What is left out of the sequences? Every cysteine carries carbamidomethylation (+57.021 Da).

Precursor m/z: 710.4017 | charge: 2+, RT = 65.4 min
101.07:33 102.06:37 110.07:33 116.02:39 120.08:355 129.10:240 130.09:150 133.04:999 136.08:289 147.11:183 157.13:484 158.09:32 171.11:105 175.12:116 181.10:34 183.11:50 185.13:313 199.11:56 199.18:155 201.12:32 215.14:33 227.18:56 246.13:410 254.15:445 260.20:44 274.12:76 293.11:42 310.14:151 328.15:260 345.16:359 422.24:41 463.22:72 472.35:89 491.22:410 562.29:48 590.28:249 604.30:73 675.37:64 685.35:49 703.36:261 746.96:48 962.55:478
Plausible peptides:
1. ALCLPTEYVLLK, firm
Modifications: only the fixed ones; Elemental formula: C66H110N14O18S; Error: +3.2 ppm; Matched intensity: 67%; Bonds covered: 6 of 11; Observed mass: 1418.789 Da; Order not shown by the fragments: A1-L2, P5-Y8, V9-L10
Fragment matches: 102.06 = E immonium, 129.10 = y1-H2O, 130.09 = y1-NH3, 133.04 = C(cam) immonium, 136.08 = Y immonium, 147.11 = y1, 157.13 = a2, 185.13 = b2, 260.20 = y2, 310.14 = internal PTE-H2O, 328.15 = internal PTE, 345.16 = b3, 472.35 = y4, 491.22 = internal PTEY, 590.28 = internal PTEYV, 703.36 = internal PTEYVL, 962.55 = y8

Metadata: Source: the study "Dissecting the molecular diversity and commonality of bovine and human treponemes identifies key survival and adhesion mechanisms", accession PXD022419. Recorded for this sample: material: cell pellet. Protein cleavage by trypsin. Instrument used: Q Exactive.